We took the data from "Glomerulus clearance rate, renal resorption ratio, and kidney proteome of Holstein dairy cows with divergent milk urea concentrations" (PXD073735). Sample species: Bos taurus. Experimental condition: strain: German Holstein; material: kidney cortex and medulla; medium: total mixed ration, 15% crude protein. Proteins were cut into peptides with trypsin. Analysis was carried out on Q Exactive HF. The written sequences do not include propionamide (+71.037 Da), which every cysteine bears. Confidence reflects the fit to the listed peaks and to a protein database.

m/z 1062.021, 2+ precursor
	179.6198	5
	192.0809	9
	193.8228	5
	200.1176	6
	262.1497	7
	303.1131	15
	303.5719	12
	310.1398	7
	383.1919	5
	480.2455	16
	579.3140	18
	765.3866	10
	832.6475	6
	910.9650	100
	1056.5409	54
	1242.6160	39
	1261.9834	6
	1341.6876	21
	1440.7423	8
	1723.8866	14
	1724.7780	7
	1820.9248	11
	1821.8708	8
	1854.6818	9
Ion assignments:
262.15  y2
303.11  b2
310.14  internal PPD
383.19  internal PDAV
480.25  internal PPDAV
579.31  internal PPDAVV
910.97  y16^2+
1056.54  y9
1242.62  y10
1341.69  y11
1440.74  y12
1723.89  y15
1820.92  y16
Assignment: CQPPDAVVWPQNVEQVSR
Confidence in the match: 0.90
Close rivals: n/a
Explained intensity: 79% | Backbone bonds with an ion: 7 of 17 | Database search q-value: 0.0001 | Protein: Probable D-lactate dehydrogenase, mitochondrial (LDHD, A0AAA9SMC1) | Location: 63-80 | Neutral mass: 2122.027 Da